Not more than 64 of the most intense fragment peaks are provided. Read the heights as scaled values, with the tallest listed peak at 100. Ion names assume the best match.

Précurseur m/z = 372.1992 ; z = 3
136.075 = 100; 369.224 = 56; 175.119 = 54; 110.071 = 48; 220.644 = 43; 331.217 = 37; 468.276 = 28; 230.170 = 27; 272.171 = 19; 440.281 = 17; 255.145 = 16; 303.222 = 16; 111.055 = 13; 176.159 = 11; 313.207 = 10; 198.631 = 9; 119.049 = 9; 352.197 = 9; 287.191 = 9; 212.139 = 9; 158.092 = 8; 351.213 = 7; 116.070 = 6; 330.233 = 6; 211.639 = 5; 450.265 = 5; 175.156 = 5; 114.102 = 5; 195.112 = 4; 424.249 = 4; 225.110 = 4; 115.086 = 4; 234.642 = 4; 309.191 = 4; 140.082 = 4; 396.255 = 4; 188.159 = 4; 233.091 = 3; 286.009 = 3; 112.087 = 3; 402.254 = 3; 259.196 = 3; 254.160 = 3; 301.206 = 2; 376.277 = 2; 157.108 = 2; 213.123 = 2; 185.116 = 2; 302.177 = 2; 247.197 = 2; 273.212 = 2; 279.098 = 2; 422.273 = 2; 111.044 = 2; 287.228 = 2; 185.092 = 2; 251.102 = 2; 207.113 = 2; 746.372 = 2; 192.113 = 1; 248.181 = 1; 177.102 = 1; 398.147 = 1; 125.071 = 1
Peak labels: 175.12: y1 +R, 272.17: y2 +P, 369.22: y3 +P, 185.12: y3(2+), 331.22: b1 +(tmt)-T, 468.28: b2 +H, 234.64: b2(2+), 746.37: b4 +YD, 157.11: y1-H2O, 158.09: y1-NH3, 254.16: y2-H2O, 255.15: y2-NH3, 351.21: y3-H2O, 352.20: y3-NH3, 450.27: b2-H2O, 303.22: a1, 440.28: a2, 195.11: int. PP, 251.10: int. YD-CO, 279.10: int. YD, 110.07: H immonium, 112.09: R-NH3 immonium, 136.08: Y immonium, 230.17: tag ion
Top hit: (tmt)-THYDPPR - confident, 98%
PTMs: a TMT 6/10/11-plex tag on the N-terminus | Calculated mass: 1113.5770 Da | Mass error: -1.1 ppm | Share of listed intensity explained: 69% | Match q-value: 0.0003 | Measured neutral mass: 1113.576 Da | Stretches of unproven order: Y3-D4

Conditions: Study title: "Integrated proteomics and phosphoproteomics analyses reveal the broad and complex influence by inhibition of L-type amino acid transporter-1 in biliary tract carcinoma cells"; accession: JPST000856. Origin (species): Homo sapiens. The sample: strain: KKU-213; material: biliary tract cancer cells; extract: whole proteome. The proteins had been digested by trypsin. The mass spectrometer was Q Exactive.